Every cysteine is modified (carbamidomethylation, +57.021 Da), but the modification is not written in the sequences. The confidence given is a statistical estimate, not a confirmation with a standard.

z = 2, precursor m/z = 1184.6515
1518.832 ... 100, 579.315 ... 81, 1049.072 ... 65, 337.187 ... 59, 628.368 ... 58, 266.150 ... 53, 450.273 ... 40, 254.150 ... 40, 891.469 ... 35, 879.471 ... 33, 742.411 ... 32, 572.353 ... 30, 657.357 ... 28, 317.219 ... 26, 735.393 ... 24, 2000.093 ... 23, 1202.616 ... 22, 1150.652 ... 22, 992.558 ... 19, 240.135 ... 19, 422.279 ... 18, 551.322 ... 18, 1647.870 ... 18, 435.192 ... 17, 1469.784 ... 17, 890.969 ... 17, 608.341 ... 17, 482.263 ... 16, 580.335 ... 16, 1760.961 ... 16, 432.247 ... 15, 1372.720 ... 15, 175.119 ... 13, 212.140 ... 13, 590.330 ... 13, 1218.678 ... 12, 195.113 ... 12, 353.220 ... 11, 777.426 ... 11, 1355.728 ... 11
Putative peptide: GTLPPAALEPQTTVIHNPVDGIK
Estimated confidence: 99%
Formula: C106H174N28O33; Calculated monoisotopic mass: 2367.2798 Da; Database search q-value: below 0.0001; Source protein: calcium/calmodulin-dependent protein kinase (CAMK2B, A0ABI7XGT9); Location: 509-531; Neutral mass: 2367.288 Da; Order not shown by the fragments: G1-L3, P5-A7, P10-V14, P18-V19, G21-K23
Ion assignments:
- 1518.832: y14
- 579.315: internal PPAALE
- 1049.072: y20++
- 337.187: internal PPAA
- 628.368: y6
- 266.150: internal PPA
- 450.273: internal PPAAL
- 254.150: b3-H2O
- 879.471: y8
- 742.411: y7
- 317.219: y3
- 2000.093: y19
- 992.558: y9
- 240.135: internal PAA
- 1647.870: y15
- 608.341: b7
- 482.263: internal PAALE
- 1760.961: y16
- 432.247: y4
- 590.330: b7-H2O
- 195.113: internal PP
- 353.220: internal PAAL

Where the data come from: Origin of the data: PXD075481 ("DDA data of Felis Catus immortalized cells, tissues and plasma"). Organism of origin: Felis catus. Sample details: material: brain tissue; health: healthy. Peptides were generated by digestion with trypsin. Acquisition: HCD on Q Exactive HF.